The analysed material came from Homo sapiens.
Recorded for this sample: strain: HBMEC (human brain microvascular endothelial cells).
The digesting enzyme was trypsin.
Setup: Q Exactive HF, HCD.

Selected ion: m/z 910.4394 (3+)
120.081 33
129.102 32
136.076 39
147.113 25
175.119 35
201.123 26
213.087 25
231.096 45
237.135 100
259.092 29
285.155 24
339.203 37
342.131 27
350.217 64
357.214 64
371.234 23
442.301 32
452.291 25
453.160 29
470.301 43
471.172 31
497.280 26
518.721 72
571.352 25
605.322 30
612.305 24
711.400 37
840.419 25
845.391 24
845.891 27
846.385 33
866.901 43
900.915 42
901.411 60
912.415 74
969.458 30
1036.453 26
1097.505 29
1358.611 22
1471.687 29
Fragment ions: 120.081 is Imm-F; 129.102 is y1-H2O; 147.113 is y1; 231.096 is a2; 259.092 is b2; 342.131 is b3-H2O; 471.172 is b4-H2O; 497.280 is y4; 612.305 is y5; 840.419 is y7; 969.458 is y8
Rank 1: EETEFLSIHSQMTNLEDIDVNHK (confidence 0.90)
Modifications: none
Molecular formula: C116H181N31O43S
Calculated mass: 2728.2650 Da
Mass error: +11.5 ppm
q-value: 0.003
Order taken from the database: T3-L15, D17-I18, V20-H22